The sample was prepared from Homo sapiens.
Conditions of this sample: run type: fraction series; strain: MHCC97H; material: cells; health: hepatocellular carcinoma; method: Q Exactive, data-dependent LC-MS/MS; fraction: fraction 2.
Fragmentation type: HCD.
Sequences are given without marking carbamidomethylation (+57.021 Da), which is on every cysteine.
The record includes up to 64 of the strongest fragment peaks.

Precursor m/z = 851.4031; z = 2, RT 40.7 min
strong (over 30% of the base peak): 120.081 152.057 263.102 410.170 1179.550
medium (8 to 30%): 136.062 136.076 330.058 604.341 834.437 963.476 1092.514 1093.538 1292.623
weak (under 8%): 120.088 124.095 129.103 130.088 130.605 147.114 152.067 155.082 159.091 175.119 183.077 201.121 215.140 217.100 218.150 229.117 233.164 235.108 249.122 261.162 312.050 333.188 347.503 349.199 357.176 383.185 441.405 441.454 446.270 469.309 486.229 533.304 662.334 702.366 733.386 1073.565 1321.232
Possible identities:
1. FDFLSEETEASLASR [confident]
PTMs: none
Molecular formula: C74H112N18O28
Calculated mass: 1700.7893 Da
Matched intensity: 61%
Bonds covered: 12 of 14
Protein's organism: Homo sapiens
Peaks accounted for:
120.081,immonium F
175.119,y_1
201.121,internal LS
233.164,internal FL-CO
235.108,a_2
261.162,internal FL
263.102,b_2
333.188,y_3
410.170,b_3
446.270,y_4
533.304,y_5
604.341,y_6
733.386,y_7
834.437,y_8
963.476,y_9
1092.514,y_10
1179.550,y_11
1292.623,y_12